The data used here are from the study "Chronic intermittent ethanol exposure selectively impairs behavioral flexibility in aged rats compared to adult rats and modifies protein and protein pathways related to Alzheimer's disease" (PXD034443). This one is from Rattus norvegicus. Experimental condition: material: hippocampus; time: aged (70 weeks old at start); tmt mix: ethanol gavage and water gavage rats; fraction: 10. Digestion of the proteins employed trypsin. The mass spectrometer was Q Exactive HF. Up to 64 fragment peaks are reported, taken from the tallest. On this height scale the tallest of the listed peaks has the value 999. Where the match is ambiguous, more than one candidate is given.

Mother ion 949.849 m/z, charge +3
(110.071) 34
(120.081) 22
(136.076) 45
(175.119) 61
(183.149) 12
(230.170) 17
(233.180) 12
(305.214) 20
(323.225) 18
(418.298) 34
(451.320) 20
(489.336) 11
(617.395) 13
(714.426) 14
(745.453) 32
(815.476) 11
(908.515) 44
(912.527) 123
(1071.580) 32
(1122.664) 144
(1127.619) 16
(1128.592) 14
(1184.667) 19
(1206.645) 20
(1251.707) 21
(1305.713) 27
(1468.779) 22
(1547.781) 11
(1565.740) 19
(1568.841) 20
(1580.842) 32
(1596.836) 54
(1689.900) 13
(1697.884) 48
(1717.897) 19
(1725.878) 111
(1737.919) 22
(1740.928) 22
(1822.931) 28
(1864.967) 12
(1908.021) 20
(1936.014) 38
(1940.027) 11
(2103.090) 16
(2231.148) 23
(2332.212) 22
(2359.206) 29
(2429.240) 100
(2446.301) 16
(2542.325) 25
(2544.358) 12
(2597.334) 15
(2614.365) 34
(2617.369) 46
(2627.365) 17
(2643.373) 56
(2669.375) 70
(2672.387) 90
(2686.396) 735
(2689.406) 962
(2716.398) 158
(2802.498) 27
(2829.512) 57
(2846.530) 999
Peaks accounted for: none made
Candidate: unknown
Observed mass: 2846.525 Da